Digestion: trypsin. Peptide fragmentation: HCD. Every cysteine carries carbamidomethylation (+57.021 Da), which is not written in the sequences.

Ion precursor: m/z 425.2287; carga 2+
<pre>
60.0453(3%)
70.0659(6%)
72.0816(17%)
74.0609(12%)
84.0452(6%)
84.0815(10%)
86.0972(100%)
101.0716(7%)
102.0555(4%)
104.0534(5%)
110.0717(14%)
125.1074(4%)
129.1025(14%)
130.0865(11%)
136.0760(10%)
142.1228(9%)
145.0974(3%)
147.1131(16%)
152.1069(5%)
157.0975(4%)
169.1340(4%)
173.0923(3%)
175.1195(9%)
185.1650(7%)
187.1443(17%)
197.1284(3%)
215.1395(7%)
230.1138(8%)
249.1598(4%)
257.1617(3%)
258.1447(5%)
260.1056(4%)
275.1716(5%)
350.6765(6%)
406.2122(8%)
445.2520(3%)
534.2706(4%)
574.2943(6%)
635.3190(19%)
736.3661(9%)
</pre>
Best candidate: LTTQMQK
Estimated confidence: 0.99
Formula: C35H64N10O12S | Calculated mass: 848.4426 Da | Error: +0.3 ppm | Matched intensity: 70% | Backbone bonds with an ion: 6 of 6 | Stretches of unproven order: none
Assignments:
- 74.0609: imm(T)
- 84.0452: imm(Q-NH3)
- 84.0815: imm(K-NH3)
- 86.0972: imm(L/I)
- 101.0716: imm(Q)
- 104.0534: imm(M)
- 129.1025: y1-H2O
- 130.0865: y1-NH3
- 147.1131: y1
- 187.1443: a2
- 197.1284: b2-H2O
- 215.1395: b2
- 230.1138: int TQ
- 257.1617: y2-H2O
- 258.1447: y2-NH3
- 260.1056: int QM
- 275.1716: y2
- 406.2122: y3
- 534.2706: y4
- 635.3190: y5
- 736.3661: y6